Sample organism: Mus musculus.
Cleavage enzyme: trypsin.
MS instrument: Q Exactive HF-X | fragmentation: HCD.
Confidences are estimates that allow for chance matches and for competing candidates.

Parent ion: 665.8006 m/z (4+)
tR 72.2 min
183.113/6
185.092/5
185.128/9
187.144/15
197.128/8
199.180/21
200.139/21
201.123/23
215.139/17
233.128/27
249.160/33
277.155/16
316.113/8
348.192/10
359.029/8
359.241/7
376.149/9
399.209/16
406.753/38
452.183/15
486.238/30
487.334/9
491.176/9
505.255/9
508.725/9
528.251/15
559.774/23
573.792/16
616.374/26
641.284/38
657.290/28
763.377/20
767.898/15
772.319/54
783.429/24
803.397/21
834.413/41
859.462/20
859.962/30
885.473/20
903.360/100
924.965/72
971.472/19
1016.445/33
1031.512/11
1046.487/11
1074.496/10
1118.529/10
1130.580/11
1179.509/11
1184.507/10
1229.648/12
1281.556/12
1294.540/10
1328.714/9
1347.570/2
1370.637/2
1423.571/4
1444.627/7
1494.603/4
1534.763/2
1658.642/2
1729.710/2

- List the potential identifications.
  - SLPYDDKLAYAEDYIMDEEHSR - 99%

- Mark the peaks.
  y3 399.21; y4 528.25; y5 657.29; y6 772.32; y7 903.36; y7(2+) 452.18; y8 1016.45; y8(2+) 508.73; y9 1179.51; y10 1294.54; y11 1423.57; y12 1494.60; b2 201.12; b2-H2O 183.11; AED internal 316.11; LAY internal 348.19; PYD internal 376.15; PYDD internal 491.18

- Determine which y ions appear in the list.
  y3, y4, y5, y6, y7, y8, y9, y10, y11 and y12.

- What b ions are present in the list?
  b2.

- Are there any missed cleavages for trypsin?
  1 found, after K7.

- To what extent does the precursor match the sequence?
  The mass error is -0.6 ppm, as the calculated m/z is 665.8010.